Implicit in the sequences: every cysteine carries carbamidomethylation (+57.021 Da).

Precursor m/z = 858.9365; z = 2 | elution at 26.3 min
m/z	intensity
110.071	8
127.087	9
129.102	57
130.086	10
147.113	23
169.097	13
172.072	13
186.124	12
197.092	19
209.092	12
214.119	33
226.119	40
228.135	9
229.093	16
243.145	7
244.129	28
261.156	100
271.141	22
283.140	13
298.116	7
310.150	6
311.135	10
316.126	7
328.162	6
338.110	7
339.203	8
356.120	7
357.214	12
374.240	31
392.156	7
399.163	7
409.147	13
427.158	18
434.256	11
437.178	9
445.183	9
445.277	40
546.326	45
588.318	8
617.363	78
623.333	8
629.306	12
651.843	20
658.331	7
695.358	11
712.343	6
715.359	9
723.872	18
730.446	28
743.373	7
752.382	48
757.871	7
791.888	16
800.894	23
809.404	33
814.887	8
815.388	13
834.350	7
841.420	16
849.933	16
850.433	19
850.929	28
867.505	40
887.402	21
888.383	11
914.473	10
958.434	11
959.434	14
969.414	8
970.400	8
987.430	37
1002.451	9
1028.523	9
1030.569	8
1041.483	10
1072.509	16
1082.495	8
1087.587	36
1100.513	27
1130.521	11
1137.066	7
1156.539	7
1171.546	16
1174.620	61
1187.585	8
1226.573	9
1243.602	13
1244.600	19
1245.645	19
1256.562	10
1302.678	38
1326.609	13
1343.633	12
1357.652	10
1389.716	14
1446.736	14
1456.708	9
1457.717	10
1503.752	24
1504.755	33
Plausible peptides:
#1 VNGGSGASGYHIATALNK [99%]
Modified residues: none
Elemental formula: C73H117N23O25
Mass error: -0.4 ppm
Share of listed intensity explained: 73%
Specificity: one end was not made by the enzyme
Residues the ladder does not order: none
Fragment assignments: 147.113 = y1 | 261.156 = y2 | 374.240 = y3 | 445.277 = y4 | 546.326 = y5 | 617.363 = y6 | 730.446 = y7 | 867.505 = y8 | 1030.569 = y9 | 1087.587 = y10 | 1174.620 = y11 | 623.333 = y12++ | 1302.678 = y13 | 651.843 = y13++ | 1389.716 = y14 | 695.358 = y14++ | 1446.736 = y15 | 723.872 = y15++ | 1503.752 = y16 | 752.382 = y16++ | 809.404 = y17++ | 214.119 = b2 | 271.141 = b3 | 328.162 = b4 | 987.430 = b11 | 1100.513 = b12 | 1171.546 = b13 | 1343.633 = b15 | 1456.708 = b16 | 129.102 = y1-H2O | 130.086 = y1-NH3 | 244.129 = y2-NH3 | 357.214 = y3-NH3 | 715.359 = y15-NH3++ | 743.373 = y16-H2O++ | 800.894 = y17-NH3++ | 197.092 = b2-NH3 | 310.150 = b4-H2O | 311.135 = b4-NH3 | 969.414 = b11-H2O | 970.400 = b11-NH3 | 1082.495 = b12-H2O | 1326.609 = b15-NH3 | 186.124 = a2 | 243.145 = a3 | 959.434 = a11 | 849.933 = precursor-H2O++ | 172.072 = int(NG) | 228.135 = int(LN) | 229.093 = int(NGG) | 316.126 = int(NGGS) | 445.183 = int(SGYH) | 110.071 = imm H | 850.433 = precursor-H2O++ M+1 | 850.929 = precursor-H2O++ M+2 | 1457.717 = b16 M+1 | 1504.755 = y16 M+1

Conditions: In terms of species, the sample is from Prevotella intermedia ATCC 25611 = DSM 20706. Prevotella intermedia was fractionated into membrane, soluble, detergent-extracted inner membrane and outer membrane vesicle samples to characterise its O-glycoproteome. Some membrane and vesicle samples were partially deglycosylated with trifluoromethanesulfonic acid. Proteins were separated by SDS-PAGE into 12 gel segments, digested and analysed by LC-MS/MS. Sample conditions: strain: ATCC 25611. Enzyme: trypsin. MS/MS acquired on Orbitrap Fusion Lumos.